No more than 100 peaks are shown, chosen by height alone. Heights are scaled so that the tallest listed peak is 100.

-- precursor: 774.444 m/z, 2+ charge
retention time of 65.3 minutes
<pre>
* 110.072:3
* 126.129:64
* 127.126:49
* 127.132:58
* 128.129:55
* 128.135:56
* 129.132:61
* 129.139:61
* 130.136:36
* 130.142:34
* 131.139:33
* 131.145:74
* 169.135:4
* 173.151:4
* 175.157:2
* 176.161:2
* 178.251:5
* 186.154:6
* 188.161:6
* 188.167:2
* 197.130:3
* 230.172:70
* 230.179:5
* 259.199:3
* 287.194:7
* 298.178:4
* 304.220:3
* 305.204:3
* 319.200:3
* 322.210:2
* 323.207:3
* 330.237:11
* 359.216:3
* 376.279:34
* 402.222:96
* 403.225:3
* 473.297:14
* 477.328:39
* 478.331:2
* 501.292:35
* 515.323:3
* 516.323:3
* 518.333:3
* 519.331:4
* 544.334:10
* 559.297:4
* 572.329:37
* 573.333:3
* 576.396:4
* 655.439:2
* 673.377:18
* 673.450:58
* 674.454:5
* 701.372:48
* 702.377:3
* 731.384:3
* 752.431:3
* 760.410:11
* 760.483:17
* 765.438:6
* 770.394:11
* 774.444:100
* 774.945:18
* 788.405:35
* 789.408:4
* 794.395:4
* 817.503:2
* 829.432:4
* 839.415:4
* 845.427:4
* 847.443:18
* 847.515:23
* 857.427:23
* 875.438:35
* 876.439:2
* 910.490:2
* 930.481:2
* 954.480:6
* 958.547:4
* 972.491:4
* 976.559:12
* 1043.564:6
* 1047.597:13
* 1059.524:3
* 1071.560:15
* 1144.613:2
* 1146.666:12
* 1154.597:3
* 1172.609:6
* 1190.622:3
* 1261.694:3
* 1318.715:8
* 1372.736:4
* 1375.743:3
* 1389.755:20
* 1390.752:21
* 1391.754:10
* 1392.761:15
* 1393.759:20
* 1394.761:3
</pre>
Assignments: 376.279 y1 +K[TMT6plex]; 477.328 y2 +T; 576.396 y3 +V; 673.450 y4 +P; 760.483 y5 +S; 847.515 y6 +S; 976.559 y7 +E; 1047.597 y8 +A; 1146.666 y9 +V; 1261.694 y10 +D; 287.194 b1 +[TMT6plex]-G; 402.222 b2 +D; 501.292 b3 +V; 572.329 b4 +A; 701.372 b5 +E; 788.405 b6 +S; 875.438 b7 +S; 972.491 b8 +P; 1071.560 b9 +V; 1172.609 b10 +T; 655.439 y4-H2O; 958.547 y7-H2O; 770.394 b6-H2O; 857.427 b7-H2O; 954.480 b8-H2O; 1154.597 b10-H2O; 259.199 a1; 473.297 a3; 544.334 a4; 673.377 a5; 760.410 a6; 847.443 a7; 1043.564 a9; 1144.613 a10; 765.438 prec-H2O++; 774.444 prec++; 169.135 int PV-CO; 197.130 int PV; 298.178 int PVT; 230.172 whole tag; 126.129 reporter; 127.126 reporter; 127.132 reporter; 128.129 reporter; 128.135 reporter; 129.132 reporter; 129.139 reporter; 130.136 reporter; 130.142 reporter; 131.139 reporter; 131.145 reporter; 403.225 b2 M+1; 478.331 y2 M+1; 573.333 b4 M+1; 674.454 y4 M+1; 702.377 b5 M+1; 774.945 prec++ M+1; 789.408 b6 M+1; 876.439 b7 M+1
Putative peptide: [TMT6plex]-GDVAESSPVTK[TMT6plex], 0.99
Bonds covered: 10 of 10
Protein's organism: Desulfitobacterium hafniense
Observed mass: 1546.873 Da

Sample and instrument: Material from Desulfitobacterium hafniense DCB-2 was analysed. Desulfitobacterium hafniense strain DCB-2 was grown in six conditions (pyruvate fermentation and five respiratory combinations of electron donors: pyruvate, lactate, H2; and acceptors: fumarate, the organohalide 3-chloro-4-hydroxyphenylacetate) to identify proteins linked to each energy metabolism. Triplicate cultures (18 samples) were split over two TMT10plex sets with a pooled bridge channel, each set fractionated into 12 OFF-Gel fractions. Sample conditions: strain: DCB-2; material: cells; extract: OFF-Gel peptide fraction; fraction: 01. For digestion, trypsin was used. Which instrument and fragmentation? Orbitrap Fusion Lumos and HCD.